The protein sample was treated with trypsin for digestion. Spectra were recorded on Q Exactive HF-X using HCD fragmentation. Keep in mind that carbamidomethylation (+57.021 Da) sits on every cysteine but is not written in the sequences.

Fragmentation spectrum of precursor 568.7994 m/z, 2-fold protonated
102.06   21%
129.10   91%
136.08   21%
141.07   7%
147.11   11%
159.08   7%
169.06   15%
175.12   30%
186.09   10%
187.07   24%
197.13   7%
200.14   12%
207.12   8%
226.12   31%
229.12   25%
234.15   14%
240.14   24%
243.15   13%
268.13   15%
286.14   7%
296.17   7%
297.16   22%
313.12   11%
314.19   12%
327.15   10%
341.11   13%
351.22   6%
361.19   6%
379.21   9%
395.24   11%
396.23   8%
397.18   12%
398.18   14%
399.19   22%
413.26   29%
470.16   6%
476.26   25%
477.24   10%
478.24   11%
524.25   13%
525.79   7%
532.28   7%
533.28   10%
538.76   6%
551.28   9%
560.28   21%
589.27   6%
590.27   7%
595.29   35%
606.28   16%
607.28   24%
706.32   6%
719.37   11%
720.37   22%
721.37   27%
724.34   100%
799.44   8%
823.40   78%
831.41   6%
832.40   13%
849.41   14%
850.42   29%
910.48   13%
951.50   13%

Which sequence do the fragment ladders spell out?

With a charge of 2+, the precursor at m/z 568.7994 amounts to 1135.584 Da as a neutral molecule.

y series, C-terminal residue first, counted from water plus a proton (19.018):
y1 175.12: +156.10 = R
y 361.19: +186.07 = a gap that fits W, or A + D, or E + G (order open)
y 524.25: +163.06 = Y
y 595.29: +71.04 = A
y 724.34: +129.05 = E
y 823.40: +99.06 = V
y 951.50: +128.10 = K
The whole peptide (MH+) lies 185.09 above the last y ion, matching a gap that fits A + N, or G + Q (order open)

b series (read from the N-terminus; start 1.007, a proton):
b2 186.09: +185.08 = a gap that fits A + N, or G + Q (order open)
b3 314.19: +128.10 = K
b4 413.26: +99.07 = V

Sequence with mass gaps: [gap 185.08]KVEAY[gap 186.07]R.

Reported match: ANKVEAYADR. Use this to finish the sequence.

AN weighs 185.080, for the gap of 185.08.
AD weighs 186.064, for the gap of 186.07.
Total: 1135.562 Da calculated, 1135.584 Da from the precursor.

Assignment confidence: high
Fragment ions: 175.12 -> y1, 361.19 -> y3, 524.25 -> y4, 595.29 -> y5, 724.34 -> y6, 823.40 -> y7, 951.50 -> y8, 476.26 -> y8++, 533.28 -> y9++, 186.09 -> b2, 314.19 -> b3, 413.26 -> b4, 706.32 -> y6-H2O, 169.06 -> b2-NH3, 296.17 -> b3-H2O, 297.16 -> b3-NH3, 395.24 -> b4-H2O, 396.23 -> b4-NH3, 560.28 -> prec-NH3++, 159.08 -> internal-AD-CO, 187.07 -> internal-AD, 229.12 -> internal-VE, 243.15 -> internal-NK, 102.06 -> immonium E, 136.08 -> immonium Y